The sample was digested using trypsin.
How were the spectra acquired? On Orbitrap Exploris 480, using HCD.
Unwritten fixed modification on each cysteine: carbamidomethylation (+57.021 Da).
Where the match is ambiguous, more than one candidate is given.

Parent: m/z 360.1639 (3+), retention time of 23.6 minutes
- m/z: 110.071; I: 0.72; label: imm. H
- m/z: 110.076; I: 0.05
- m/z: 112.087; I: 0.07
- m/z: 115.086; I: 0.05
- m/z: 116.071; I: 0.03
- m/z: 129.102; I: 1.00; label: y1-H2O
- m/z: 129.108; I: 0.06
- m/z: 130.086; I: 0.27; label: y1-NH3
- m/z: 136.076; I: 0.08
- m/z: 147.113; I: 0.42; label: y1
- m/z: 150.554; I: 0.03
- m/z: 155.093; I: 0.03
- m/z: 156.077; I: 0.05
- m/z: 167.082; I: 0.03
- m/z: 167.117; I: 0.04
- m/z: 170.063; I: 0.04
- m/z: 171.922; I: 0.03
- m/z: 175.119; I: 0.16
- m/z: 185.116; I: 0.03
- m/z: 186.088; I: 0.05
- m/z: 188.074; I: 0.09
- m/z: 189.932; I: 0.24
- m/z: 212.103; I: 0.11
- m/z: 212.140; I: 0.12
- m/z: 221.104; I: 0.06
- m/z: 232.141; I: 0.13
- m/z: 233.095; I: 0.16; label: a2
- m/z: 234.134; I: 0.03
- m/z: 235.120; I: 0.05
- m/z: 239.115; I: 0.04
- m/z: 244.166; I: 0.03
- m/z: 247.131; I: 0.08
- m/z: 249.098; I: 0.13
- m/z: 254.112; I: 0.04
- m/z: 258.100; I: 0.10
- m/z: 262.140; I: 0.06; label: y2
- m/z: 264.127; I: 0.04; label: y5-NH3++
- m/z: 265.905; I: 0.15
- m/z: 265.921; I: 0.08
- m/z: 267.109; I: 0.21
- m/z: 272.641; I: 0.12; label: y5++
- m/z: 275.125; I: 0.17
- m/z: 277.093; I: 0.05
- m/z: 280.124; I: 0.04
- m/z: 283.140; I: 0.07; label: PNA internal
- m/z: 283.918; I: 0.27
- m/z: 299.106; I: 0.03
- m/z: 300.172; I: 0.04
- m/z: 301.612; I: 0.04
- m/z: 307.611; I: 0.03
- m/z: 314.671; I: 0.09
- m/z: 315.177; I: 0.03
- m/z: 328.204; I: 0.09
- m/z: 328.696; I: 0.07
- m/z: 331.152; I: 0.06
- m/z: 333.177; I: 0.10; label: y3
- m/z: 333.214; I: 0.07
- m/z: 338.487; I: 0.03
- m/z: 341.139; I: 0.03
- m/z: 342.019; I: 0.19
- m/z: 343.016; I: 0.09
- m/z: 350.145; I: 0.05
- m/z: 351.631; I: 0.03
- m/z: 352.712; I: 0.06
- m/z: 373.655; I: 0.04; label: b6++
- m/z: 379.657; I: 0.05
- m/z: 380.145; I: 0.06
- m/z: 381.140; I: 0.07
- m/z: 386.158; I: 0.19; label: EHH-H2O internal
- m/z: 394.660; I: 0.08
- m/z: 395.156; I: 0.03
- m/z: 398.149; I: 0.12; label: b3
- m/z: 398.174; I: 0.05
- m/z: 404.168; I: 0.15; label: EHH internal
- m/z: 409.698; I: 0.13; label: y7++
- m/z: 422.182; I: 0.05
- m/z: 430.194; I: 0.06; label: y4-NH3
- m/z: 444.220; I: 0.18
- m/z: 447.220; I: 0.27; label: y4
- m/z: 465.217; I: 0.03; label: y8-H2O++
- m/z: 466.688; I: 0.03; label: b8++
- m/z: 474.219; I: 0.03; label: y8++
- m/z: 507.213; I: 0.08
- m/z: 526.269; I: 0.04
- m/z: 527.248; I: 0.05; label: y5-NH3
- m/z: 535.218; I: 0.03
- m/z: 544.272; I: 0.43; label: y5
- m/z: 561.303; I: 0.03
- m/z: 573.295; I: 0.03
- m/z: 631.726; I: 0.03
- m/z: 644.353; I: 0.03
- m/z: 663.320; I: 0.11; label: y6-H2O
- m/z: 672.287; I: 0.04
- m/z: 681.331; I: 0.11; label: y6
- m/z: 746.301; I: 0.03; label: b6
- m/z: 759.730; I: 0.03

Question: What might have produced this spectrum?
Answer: MEHHPNADK (firm)

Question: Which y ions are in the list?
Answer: y1, y2, y3, y4, y5, y6, y7 and y8.

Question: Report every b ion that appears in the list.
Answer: b3, b6 and b8.

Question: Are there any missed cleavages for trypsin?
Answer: No missed sites.